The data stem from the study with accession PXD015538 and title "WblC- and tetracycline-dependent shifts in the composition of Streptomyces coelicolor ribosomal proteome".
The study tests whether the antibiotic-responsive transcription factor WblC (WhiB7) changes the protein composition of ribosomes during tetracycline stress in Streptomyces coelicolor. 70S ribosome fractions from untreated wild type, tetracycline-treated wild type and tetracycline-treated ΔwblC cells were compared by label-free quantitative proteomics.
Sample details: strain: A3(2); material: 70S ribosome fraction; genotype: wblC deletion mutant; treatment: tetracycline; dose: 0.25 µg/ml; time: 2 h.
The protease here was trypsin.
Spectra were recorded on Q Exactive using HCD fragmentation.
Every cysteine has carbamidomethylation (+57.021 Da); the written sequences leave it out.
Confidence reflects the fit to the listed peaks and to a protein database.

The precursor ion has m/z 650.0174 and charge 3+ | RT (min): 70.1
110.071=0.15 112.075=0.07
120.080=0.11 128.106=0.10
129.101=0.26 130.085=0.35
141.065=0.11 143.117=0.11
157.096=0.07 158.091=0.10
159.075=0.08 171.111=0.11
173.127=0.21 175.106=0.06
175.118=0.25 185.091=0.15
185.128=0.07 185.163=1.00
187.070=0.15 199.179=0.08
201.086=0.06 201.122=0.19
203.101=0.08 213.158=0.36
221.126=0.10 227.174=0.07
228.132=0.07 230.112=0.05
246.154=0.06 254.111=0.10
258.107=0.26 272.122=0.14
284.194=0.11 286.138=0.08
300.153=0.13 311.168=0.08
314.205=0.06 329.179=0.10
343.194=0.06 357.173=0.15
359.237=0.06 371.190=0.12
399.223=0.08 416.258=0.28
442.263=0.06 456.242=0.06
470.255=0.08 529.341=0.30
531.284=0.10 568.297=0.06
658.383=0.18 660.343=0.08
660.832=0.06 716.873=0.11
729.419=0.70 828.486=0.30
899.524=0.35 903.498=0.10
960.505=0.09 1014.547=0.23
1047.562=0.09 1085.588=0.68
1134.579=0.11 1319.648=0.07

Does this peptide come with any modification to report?
No, none.

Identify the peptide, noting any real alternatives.
#1 TTSLLLNASSGPFKDAGLR, very strong

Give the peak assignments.
y1	175.118
y4	416.258
y5	531.284
y8	903.498
y10	1047.562
y11	1134.579
y13	1319.648
y14^2	716.873
b2	203.101
y1-NH3	158.091
b2-H2O	185.091
b3-H2O	272.122
a2	175.106
imm(F)	120.080
Probably co-isolated: VIADAVAEGLIAR [z=2] - b2 213.158, y2 246.154, b3 284.194, y3 359.237, b4 399.223, b5 470.255, y5 529.341, y6 658.383, y7 729.419, y8 828.486, y9 899.524, y10 1014.547, y11 1085.588